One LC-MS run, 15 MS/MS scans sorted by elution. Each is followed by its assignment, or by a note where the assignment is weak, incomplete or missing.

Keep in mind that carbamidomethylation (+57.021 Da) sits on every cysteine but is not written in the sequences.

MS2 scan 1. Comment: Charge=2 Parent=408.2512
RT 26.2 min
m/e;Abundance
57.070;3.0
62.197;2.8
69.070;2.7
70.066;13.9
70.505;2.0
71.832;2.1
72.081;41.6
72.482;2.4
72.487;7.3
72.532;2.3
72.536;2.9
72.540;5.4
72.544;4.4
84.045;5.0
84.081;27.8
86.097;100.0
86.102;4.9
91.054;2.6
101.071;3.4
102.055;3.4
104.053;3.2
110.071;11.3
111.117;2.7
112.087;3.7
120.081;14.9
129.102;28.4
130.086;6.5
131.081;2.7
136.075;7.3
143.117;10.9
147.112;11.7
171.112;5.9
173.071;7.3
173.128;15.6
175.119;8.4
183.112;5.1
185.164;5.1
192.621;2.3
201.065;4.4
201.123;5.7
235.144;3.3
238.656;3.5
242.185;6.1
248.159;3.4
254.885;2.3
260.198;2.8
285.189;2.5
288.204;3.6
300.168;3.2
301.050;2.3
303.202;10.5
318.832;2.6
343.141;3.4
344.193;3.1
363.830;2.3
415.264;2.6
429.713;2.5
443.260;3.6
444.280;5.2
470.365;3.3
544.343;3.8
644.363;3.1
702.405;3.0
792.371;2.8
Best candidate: not identified
Observed mass: 814.488 Da

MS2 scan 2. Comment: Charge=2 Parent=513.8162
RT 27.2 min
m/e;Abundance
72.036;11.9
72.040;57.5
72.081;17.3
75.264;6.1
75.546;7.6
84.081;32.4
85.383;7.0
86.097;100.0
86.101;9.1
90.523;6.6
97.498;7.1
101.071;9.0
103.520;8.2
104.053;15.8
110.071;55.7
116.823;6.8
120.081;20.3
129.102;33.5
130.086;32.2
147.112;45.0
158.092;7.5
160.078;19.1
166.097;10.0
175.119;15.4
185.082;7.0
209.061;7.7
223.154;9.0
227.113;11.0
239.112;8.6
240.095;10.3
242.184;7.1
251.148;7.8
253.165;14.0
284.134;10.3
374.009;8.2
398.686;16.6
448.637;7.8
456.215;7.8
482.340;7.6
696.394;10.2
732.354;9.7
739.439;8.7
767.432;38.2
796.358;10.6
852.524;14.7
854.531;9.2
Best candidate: unknown
Observed mass: 1025.618 Da

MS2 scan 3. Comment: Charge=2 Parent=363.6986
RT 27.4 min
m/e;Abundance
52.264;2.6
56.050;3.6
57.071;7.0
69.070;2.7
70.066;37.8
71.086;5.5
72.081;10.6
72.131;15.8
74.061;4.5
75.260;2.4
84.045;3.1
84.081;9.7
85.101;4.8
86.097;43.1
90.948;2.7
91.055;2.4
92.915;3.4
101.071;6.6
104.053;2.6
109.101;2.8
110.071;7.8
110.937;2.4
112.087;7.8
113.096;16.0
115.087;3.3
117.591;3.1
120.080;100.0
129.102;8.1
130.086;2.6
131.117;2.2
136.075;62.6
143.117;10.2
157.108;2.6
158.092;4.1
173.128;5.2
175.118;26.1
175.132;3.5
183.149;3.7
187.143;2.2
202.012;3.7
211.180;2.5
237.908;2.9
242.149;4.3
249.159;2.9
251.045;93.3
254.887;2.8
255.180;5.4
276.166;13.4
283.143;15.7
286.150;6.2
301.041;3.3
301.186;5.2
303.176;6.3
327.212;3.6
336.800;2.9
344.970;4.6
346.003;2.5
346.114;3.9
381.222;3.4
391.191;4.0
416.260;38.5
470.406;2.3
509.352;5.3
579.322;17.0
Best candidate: no confident match
Observed mass: 725.383 Da

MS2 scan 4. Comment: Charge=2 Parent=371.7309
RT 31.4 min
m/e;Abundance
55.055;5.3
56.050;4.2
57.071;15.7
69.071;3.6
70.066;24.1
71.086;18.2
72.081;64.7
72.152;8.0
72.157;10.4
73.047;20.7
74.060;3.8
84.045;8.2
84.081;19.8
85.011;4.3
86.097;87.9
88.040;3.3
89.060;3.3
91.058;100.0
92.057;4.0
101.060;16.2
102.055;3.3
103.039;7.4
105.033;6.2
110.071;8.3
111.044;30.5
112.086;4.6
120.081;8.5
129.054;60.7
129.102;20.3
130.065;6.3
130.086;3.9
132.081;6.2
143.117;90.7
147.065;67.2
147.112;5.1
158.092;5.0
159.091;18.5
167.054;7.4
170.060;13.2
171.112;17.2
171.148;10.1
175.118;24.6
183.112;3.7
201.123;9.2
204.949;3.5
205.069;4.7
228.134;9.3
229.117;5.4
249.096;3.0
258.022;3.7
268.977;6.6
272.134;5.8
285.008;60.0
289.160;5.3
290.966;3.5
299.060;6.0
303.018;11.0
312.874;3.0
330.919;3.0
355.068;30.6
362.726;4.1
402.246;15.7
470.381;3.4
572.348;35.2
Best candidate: GLGLINR
Chance of being right: 60%
Observed mass: 741.447 Da
Matched peaks: 175.118 = y1; 289.160 = y2; 402.246 = y3; 572.348 = y5; 171.112 = b2; 228.134 = b3; 158.092 = y1-NH3; 272.134 = y2-NH3; 143.117 = a2; 362.726 = p-H2O(2+); 86.097 = imm(L/I); 112.086 = imm(R-NH3)

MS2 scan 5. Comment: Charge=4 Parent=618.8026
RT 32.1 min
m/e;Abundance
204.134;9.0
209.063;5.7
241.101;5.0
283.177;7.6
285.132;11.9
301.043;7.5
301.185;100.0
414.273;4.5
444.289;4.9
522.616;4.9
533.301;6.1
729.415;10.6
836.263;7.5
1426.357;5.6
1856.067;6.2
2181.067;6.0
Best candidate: HFPGHGDTNADSHKELPVVTASR
Chance of being right: 60%
Observed mass: 2471.181 Da
Matched peaks: 533.301 = y5; 729.415 = y7; 285.132 = b2

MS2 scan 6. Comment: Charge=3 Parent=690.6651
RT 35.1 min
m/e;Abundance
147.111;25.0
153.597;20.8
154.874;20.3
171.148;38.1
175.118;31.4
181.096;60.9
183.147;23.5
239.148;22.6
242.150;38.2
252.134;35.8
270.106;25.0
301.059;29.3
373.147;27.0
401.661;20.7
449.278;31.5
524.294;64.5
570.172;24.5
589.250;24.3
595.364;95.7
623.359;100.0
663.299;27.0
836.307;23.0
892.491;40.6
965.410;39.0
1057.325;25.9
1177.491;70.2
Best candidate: unidentified
Observed mass: 2068.973 Da

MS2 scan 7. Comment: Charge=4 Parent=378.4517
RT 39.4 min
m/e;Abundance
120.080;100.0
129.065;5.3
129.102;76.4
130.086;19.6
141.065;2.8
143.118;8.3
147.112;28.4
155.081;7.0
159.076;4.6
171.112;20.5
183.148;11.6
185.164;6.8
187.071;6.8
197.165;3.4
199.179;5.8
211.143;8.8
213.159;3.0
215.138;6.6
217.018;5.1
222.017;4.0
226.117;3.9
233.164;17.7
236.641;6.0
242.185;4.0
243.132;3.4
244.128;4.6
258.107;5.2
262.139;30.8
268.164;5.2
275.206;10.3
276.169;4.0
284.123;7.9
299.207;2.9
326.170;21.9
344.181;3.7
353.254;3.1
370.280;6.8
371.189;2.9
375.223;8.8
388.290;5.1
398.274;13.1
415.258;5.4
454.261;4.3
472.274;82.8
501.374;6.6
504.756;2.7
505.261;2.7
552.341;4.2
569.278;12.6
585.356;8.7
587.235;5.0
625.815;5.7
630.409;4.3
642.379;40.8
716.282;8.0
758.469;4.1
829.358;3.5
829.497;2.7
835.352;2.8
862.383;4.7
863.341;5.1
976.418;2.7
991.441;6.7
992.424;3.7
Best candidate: FILEDREGEFKK
Chance of being right: 90%
Precursor error: -3.3 ppm | Cleavages seen: 5 of 11 | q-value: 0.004 | Observed mass: 1509.778 Da | Residues whose order the peaks leave open: F1-I2, D5-F10
Matched peaks: 147.112 = y1; 275.206 = y2; 504.756 = y8(2+); 569.278 = y9(2+); 625.815 = y10(2+); 129.102 = y1-H2O; 130.086 = y1-NH3; 233.164 = a2; 120.080 = imm(F); 505.261 = y8(2+)+i

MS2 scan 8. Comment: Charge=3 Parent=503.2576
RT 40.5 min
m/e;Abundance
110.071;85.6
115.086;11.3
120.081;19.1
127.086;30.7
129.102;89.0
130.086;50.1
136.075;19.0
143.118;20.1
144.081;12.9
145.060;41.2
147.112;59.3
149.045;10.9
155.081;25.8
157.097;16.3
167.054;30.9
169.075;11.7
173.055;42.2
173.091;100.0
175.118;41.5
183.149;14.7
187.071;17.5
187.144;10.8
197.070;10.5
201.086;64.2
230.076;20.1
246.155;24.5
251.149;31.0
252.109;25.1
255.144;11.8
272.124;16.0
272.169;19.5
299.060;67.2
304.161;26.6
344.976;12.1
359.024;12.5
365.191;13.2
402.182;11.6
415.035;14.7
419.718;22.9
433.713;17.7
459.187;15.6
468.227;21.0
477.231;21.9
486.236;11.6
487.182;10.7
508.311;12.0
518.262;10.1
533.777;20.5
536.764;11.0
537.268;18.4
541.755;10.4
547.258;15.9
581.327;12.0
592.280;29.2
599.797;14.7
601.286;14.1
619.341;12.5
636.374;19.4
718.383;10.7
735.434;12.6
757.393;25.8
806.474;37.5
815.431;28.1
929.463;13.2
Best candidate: no reliable match
Observed mass: 1506.751 Da

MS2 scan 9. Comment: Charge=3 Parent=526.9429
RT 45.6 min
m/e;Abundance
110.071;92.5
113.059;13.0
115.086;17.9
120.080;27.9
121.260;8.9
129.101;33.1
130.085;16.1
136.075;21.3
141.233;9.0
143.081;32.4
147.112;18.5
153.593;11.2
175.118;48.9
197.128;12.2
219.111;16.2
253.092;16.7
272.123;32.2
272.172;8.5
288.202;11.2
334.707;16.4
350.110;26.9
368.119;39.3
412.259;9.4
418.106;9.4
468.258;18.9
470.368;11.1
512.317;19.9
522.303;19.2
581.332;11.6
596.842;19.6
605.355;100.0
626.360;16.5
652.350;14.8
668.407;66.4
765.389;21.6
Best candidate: RLLENTSNESFLR
Chance of being right: 95%
Precursor error: -5.9 ppm | Cleavages seen: 6 of 12 | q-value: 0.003 | Observed mass: 1577.807 Da | Residues whose order the peaks leave open: R1-E4, T6-S7, N8-E9, S10-F11
Matched peaks: 175.118 = y1; 288.202 = y2; 522.303 = y4; 765.389 = y6; 512.317 = b4; 626.360 = b5; 120.080 = imm(F)

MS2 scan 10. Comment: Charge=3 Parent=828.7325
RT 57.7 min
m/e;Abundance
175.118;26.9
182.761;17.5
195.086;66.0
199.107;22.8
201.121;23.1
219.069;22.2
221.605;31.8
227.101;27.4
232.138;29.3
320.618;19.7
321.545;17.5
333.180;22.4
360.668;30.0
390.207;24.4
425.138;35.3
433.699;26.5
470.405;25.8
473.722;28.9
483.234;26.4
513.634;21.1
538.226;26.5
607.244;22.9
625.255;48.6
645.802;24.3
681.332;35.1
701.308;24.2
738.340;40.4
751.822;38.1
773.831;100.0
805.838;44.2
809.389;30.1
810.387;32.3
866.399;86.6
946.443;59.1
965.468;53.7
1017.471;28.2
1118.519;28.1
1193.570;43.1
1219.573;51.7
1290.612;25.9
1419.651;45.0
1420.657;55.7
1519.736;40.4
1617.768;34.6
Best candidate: no confident match
Observed mass: 2483.176 Da

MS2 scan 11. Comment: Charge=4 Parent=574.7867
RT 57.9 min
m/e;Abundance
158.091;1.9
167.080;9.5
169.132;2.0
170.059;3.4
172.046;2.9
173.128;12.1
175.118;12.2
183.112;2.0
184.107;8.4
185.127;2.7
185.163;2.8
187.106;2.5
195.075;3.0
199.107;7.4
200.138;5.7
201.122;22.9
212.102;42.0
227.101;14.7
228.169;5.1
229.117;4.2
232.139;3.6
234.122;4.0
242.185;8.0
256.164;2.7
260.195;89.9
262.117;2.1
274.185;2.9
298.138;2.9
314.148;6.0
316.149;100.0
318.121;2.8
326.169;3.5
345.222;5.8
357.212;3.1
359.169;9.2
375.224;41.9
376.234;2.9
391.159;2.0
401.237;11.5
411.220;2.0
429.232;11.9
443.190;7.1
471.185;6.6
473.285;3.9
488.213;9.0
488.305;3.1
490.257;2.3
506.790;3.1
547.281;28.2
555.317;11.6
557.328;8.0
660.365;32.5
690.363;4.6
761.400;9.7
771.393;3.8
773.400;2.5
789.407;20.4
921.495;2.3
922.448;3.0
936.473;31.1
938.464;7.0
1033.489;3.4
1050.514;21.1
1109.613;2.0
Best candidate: unknown
Observed mass: 2295.118 Da

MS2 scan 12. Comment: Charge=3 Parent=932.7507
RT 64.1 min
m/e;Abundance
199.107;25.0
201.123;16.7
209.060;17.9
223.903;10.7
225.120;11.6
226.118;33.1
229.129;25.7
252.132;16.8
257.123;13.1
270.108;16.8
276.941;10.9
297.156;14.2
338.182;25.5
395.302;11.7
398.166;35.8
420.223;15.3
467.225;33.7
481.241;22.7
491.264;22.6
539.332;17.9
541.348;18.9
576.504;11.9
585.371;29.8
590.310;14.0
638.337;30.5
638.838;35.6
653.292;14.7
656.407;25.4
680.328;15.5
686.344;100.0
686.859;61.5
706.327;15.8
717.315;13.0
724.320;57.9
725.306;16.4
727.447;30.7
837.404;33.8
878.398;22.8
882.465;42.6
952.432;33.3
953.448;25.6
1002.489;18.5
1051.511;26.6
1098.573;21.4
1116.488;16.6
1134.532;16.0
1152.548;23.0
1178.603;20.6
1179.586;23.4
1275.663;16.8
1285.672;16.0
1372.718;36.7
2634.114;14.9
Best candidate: unknown
Observed mass: 2795.230 Da

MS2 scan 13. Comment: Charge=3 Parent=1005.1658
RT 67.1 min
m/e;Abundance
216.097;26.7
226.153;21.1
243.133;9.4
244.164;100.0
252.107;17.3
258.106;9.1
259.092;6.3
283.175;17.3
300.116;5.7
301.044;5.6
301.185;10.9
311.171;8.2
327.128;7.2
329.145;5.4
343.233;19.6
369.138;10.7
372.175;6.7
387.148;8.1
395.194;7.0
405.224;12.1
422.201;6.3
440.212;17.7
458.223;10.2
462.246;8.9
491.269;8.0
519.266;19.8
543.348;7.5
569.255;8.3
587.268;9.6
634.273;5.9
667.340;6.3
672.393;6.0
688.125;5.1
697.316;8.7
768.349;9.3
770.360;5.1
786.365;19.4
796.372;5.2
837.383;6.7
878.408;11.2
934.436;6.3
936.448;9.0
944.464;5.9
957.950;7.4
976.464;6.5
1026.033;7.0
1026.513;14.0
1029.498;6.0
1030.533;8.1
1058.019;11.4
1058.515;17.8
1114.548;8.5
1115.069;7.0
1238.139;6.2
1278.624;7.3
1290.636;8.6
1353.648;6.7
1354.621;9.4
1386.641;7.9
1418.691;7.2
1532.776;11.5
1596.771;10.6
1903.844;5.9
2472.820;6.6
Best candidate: AGSLEEQAIGPIHNPIEM[Oxidation]AETHETVVPK
Chance of being right: 90%
Precursor error: -3.5 ppm | Cleavages seen: 12 of 27 | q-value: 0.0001 | Observed mass: 3012.476 Da | Residues whose order the peaks leave open: A1-S3, L4-E5, Q7-A8, G10-N14, P15-I16, E17-T21, T24-V25, P27-K28
Matched peaks: 244.164 = y2; 343.233 = y3; 543.348 = y5; 672.393 = y6; 405.224 = y7(2+); 1386.641 = y12; 1596.771 = y14; 1058.019 = y19(2+); 1278.624 = y23(2+); 216.097 = b3; 458.223 = b5; 587.268 = b6; 786.365 = b8; 226.153 = y2-H2O; 1026.033 = y19-CH4SO(2+); 311.171 = b4-H2O; 440.212 = b5-H2O; 569.255 = b6-H2O; 697.316 = b7-H2O; 768.349 = b8-H2O; 243.133 = LE internal; 252.107 = HN internal; 258.106 = EQ internal; 259.092 = EE internal; 329.145 = EQA internal; 369.138 = EEQ-H2O internal; 372.175 = LEE internal; 387.148 = EEQ internal; 462.246 = PIHN internal; 1058.515 = y19(2+)+i

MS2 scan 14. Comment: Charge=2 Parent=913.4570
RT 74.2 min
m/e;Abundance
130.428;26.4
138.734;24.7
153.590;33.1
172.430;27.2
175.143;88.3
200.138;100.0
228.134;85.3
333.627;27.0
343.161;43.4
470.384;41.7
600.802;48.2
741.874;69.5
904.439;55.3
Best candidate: no peptide assigned
Observed mass: 1824.899 Da

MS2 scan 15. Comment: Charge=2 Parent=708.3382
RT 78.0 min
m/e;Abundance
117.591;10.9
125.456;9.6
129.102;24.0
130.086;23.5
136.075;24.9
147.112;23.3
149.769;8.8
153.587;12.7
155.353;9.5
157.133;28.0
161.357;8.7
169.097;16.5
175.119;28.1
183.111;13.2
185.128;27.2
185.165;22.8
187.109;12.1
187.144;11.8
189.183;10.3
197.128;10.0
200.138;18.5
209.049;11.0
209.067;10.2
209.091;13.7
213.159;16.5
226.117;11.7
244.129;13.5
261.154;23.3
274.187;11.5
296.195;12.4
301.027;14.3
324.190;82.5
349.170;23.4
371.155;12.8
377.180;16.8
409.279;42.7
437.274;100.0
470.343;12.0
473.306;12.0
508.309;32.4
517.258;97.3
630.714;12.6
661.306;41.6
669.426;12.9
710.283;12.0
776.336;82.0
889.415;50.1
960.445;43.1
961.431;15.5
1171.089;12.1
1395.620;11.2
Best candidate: unidentified
Observed mass: 1414.662 Da

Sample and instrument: Sample source (organism): Nitrospira moscoviensis. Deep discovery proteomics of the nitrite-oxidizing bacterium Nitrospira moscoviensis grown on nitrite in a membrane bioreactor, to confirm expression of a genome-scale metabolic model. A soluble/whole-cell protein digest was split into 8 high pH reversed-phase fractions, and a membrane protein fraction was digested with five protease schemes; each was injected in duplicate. Sample details: run type: fraction series; strain: M-1; genome: NZ_CP011801.1; material: cells; medium: NOB mineral salts medium with nitrite; setting: membrane bioreactor, steady state; extract: soluble protein fraction, high pH reversed-phase fractionated; fraction: high pH fraction 4. The proteins were cleaved with trypsin. Spectrometer: Q Exactive.